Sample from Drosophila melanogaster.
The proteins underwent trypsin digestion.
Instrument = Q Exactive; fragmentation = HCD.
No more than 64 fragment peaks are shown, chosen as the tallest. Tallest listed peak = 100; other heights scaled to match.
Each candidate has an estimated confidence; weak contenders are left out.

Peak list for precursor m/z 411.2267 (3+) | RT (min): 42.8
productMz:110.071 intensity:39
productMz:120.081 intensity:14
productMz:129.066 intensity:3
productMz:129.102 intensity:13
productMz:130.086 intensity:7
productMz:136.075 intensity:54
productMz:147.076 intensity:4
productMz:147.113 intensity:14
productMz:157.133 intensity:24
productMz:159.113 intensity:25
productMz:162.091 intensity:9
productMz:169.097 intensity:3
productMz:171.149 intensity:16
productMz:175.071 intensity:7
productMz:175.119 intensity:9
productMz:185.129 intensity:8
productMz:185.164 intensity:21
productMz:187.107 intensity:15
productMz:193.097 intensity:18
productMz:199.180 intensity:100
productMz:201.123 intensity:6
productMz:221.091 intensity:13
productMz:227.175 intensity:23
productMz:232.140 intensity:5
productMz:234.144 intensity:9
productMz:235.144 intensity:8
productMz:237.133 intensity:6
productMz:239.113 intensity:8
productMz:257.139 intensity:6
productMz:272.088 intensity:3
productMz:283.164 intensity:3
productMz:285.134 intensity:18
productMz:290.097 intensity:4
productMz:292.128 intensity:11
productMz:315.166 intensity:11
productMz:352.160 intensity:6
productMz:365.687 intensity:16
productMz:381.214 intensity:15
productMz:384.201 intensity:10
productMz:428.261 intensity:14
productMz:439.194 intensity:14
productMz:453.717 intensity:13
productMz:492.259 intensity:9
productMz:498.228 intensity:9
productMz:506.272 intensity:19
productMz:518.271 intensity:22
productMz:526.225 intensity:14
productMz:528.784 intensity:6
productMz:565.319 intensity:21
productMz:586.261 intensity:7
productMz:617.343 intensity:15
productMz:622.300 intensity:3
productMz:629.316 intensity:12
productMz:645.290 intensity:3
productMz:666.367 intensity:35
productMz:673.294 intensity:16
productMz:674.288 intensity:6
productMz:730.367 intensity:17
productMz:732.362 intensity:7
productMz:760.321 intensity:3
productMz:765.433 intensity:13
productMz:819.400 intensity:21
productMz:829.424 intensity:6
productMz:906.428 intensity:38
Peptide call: LIVSSDVHFSK
Certainty: very strong
Chemical formula: C56H90N14O17; Mass error: -2.1 ppm; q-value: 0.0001; Protein: Large ribosomal subunit protein eL22 (RpL22, P50887); Protein positions: 241-251; Observed mass: 1230.658 Da; Order not fixed by the main ion series: none
Labelled peaks:
productMz:110.071 intensity:39 id:H immonium
productMz:120.081 intensity:14 id:F immonium
productMz:129.066 intensity:3 id:?
productMz:129.102 intensity:13 id:y1-18
productMz:130.086 intensity:7 id:y1-17
productMz:136.075 intensity:54 id:?
productMz:147.076 intensity:4 id:?
productMz:147.113 intensity:14 id:y1
productMz:157.133 intensity:24 id:?
productMz:159.113 intensity:25 id:?
productMz:162.091 intensity:9 id:?
productMz:169.097 intensity:3 id:?
productMz:171.149 intensity:16 id:?
productMz:175.071 intensity:7 id:?
productMz:175.119 intensity:9 id:?
productMz:185.129 intensity:8 id:?
productMz:185.164 intensity:21 id:?
productMz:187.107 intensity:15 id:?
productMz:193.097 intensity:18 id:?
productMz:199.180 intensity:100 id:a2
productMz:201.123 intensity:6 id:?
productMz:221.091 intensity:13 id:?
productMz:227.175 intensity:23 id:b2
productMz:232.140 intensity:5 id:?
productMz:234.144 intensity:9 id:y2
productMz:235.144 intensity:8 id:?
productMz:237.133 intensity:6 id:?
productMz:239.113 intensity:8 id:?
productMz:257.139 intensity:6 id:?
productMz:272.088 intensity:3 id:int(SSD-18)
productMz:283.164 intensity:3 id:?
productMz:285.134 intensity:18 id:?
productMz:290.097 intensity:4 id:int(SSD)
productMz:292.128 intensity:11 id:?
productMz:315.166 intensity:11 id:?
productMz:352.160 intensity:6 id:int(DVH)
productMz:365.687 intensity:16 id:?
productMz:381.214 intensity:15 id:y3
productMz:384.201 intensity:10 id:int(VHF)
productMz:428.261 intensity:14 id:?
productMz:439.194 intensity:14 id:int(SDVH)
productMz:453.717 intensity:13 id:y8(2+)
productMz:492.259 intensity:9 id:?
productMz:498.228 intensity:9 id:?
productMz:506.272 intensity:19 id:?
productMz:518.271 intensity:22 id:y4
productMz:526.225 intensity:14 id:?
productMz:528.784 intensity:6 id:?
productMz:565.319 intensity:21 id:?
productMz:586.261 intensity:7 id:?
productMz:617.343 intensity:15 id:y5
productMz:622.300 intensity:3 id:?
productMz:629.316 intensity:12 id:?
productMz:645.290 intensity:3 id:?
productMz:666.367 intensity:35 id:?
productMz:673.294 intensity:16 id:?
productMz:674.288 intensity:6 id:?
productMz:730.367 intensity:17 id:?
productMz:732.362 intensity:7 id:y6
productMz:760.321 intensity:3 id:?
productMz:765.433 intensity:13 id:?
productMz:819.400 intensity:21 id:y7
productMz:829.424 intensity:6 id:?
productMz:906.428 intensity:38 id:y8